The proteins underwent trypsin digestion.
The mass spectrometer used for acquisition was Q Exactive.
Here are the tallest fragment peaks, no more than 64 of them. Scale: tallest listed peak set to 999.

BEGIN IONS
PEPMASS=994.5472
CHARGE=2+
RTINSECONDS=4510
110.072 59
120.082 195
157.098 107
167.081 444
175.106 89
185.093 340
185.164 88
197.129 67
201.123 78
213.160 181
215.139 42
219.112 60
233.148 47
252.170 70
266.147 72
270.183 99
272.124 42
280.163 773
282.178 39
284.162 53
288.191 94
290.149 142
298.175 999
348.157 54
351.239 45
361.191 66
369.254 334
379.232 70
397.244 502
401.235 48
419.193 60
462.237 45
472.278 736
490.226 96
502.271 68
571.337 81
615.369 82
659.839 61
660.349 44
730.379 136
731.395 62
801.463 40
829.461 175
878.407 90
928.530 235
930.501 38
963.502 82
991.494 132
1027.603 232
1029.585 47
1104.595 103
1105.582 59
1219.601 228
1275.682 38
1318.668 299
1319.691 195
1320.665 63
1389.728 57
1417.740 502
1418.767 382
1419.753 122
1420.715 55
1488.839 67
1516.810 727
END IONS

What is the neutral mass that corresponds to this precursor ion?
The neutral mass is 1987.080 Da, from (m/z − 1.00728) × 2.

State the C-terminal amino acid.
Residue: glycine (G).

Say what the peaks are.
110.072 = H immonium, 120.082 = F immonium, 157.098 = y2-H2O, 175.106 = y2, 280.163 = internal PSL-H2O, 288.191 = y3, 290.149 = b3, 298.175 = internal PSL, 361.191 = b4, 397.244 = internal VPSL, 419.193 = internal AFAE, 472.278 = y5, 490.226 = b5, 502.271 = internal PGPHL, 571.337 = y6, 615.369 = y12-H2O^2, 659.839 = b13^2, 878.407 = b9, 963.502 = a10, 991.494 = b10, 1104.595 = b11, 1219.601 = b12, 1318.668 = b13, 1417.740 = b14, 1516.810 = b15

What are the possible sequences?
AAFAEPGPHLIDVVVPSLVG 99%

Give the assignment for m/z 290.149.
The ion observed at m/z 290.149 is b3. It represents the first 3 residues (AAF), charge 1+.

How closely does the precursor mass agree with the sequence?
theoretical_mz=994.5462; error=+1.0 ppm.

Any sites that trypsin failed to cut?
No, none.